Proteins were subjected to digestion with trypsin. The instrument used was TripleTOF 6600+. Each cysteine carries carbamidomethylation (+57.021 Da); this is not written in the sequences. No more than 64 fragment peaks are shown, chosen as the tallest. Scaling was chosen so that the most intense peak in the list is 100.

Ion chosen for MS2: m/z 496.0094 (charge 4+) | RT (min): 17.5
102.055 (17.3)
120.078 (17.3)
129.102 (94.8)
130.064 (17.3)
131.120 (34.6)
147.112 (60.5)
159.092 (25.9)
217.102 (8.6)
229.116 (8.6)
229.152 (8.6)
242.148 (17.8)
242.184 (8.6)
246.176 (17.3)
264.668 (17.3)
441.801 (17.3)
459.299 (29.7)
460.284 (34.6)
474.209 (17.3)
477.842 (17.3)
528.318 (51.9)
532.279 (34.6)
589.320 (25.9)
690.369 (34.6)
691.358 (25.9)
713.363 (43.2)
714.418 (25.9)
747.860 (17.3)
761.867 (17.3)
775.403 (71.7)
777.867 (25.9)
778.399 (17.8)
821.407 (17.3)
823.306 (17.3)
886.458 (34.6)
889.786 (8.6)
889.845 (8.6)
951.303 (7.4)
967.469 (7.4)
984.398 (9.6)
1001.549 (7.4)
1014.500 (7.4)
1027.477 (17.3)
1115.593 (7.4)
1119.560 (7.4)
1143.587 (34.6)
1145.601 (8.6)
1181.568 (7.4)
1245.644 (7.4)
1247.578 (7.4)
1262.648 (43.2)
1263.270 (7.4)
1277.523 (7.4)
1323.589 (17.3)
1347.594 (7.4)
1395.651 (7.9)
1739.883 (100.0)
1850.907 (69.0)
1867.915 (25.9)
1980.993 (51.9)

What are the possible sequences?
LQGKEYFTKGDWPNAVK
Confidence: 99%

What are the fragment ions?
102.055: immonium E
120.078: immonium F
129.102: y1-H2O
147.112: y1
159.092: immonium W
229.152: y2-NH3
242.148: b2
528.318: y5
713.363: y12++
886.458: y8
967.469: b8
1115.593: y10
1245.644: y11-NH3
1262.648: y11
1739.883: y15
1850.907: y16-NH3
1867.915: y16